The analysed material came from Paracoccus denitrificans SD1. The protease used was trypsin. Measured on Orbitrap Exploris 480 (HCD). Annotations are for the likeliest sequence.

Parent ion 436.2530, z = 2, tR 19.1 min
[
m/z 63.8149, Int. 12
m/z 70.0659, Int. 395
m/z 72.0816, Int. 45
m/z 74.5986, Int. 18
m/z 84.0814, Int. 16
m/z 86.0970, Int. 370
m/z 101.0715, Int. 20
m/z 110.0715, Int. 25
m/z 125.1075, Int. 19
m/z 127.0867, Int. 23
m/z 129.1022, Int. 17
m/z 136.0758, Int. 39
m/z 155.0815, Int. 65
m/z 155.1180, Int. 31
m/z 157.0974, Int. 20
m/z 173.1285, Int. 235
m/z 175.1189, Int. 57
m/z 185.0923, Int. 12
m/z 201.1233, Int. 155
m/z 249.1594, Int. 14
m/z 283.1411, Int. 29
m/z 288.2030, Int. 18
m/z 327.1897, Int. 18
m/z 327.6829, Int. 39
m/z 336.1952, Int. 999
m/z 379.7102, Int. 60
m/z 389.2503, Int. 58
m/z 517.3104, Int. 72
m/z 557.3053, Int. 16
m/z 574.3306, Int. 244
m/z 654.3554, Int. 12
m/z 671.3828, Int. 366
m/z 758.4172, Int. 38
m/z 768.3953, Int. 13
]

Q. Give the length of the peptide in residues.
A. Residue count: 8.

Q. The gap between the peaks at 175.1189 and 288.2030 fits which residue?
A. Subtraction gives 113.0841, which matches the residue mass of leucine or isoleucine (L/I) (113.0841).

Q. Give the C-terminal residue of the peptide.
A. Residue: arginine (R).

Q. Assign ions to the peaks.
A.
ion	m/z
y_1 +R	175.12
y_2 +I	288.20
y_3 +T	389.25
y_4 +Q	517.31
y_5 +G	574.33
y_6 +P	671.38
y_6^2	336.20
y_7 +S	758.42
y_7^2	379.71
b_2 +LS	201.12
y_5-NH3	557.31
y_6-NH3	654.36
y_6-H2O^2	327.19
y_6-NH3^2	327.68
a_2	173.13
internal PG-CO	127.09
internal PG	155.08
internal SP-CO	157.10
internal SP	185.09
internal PGQ	283.14
Imm-P	70.07
Imm-L/I	86.10
Imm-Q	101.07

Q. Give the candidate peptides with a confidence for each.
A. {"LSPGQTIR": "99%"}

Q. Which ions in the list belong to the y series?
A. y1, y2, y3, y4, y5, y6 and y7.

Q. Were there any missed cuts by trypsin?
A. There are none.

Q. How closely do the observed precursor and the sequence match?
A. Theoretical m/z = 436.2534, thus error = -1.0 ppm.